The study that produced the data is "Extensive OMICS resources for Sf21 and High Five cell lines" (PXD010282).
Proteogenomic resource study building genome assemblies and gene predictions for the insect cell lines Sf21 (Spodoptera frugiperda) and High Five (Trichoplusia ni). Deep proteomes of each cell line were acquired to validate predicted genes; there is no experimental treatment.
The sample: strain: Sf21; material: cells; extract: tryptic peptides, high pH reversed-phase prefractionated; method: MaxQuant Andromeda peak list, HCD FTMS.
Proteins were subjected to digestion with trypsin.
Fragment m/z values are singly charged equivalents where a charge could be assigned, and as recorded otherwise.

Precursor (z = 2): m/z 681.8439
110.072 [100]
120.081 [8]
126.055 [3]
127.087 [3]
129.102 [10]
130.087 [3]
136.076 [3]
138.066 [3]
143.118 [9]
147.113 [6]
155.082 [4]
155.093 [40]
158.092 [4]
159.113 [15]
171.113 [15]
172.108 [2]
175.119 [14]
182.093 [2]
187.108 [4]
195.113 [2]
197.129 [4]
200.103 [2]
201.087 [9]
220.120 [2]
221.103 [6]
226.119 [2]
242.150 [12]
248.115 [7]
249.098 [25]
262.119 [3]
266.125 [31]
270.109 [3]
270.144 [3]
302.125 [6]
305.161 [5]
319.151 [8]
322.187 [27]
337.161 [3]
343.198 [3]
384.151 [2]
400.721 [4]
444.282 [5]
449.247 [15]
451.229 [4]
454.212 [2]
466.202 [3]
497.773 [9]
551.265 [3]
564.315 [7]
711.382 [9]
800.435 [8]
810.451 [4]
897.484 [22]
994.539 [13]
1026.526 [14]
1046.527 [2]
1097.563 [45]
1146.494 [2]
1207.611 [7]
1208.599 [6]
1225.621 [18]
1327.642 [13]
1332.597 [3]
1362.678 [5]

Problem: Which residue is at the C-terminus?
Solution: R, that is, arginine.

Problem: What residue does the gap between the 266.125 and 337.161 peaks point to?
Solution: Spacing 71.036 -> alanine (A), residue mass 71.037.

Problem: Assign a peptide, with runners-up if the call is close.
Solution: HQAESVFLEFR
Conf.: 99%

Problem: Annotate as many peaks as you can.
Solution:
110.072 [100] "H immonium"
120.081 [8] "F immonium"
126.055 [3] "unassigned"
127.087 [3] "unassigned"
129.102 [10] "unassigned"
130.087 [3] "unassigned"
136.076 [3] "unassigned"
138.066 [3] "unassigned"
143.118 [9] "unassigned"
147.113 [6] "unassigned"
155.082 [4] "unassigned"
155.093 [40] "unassigned"
158.092 [4] "y1-NH3"
159.113 [15] "internal SV-CO"
171.113 [15] "unassigned"
172.108 [2] "internal QA-CO"
175.119 [14] "y1"
182.093 [2] "unassigned"
187.108 [4] "internal SV"
195.113 [2] "unassigned"
197.129 [4] "unassigned"
200.103 [2] "internal QA"
201.087 [9] "internal AE"
220.120 [2] "unassigned"
221.103 [6] "unassigned"
226.119 [2] "unassigned"
242.150 [12] "unassigned"
248.115 [7] "b2-H2O"
249.098 [25] "b2-NH3"
262.119 [3] "unassigned"
266.125 [31] "b2"
270.109 [3] "unassigned"
270.144 [3] "unassigned"
302.125 [6] "unassigned"
305.161 [5] "y2-NH3"
319.151 [8] "b3-H2O"
322.187 [27] "y2"
337.161 [3] "b3"
343.198 [3] "unassigned"
384.151 [2] "unassigned"
400.721 [4] "unassigned"
444.282 [5] "unassigned"
449.247 [15] "y7++"
451.229 [4] "y3"
454.212 [2] "unassigned"
466.202 [3] "b4"
497.773 [9] "unassigned"
551.265 [3] "unassigned"
564.315 [7] "y4"
711.382 [9] "y5"
800.435 [8] "unassigned"
810.451 [4] "y6"
897.484 [22] "y7"
994.539 [13] "unassigned"
1026.526 [14] "y8"
1046.527 [2] "unassigned"
1097.563 [45] "y9"
1146.494 [2] "unassigned"
1207.611 [7] "y10-H2O"
1208.599 [6] "y10-NH3"
1225.621 [18] "y10"
1327.642 [13] "unassigned"
1332.597 [3] "unassigned"
1362.678 [5] "parent"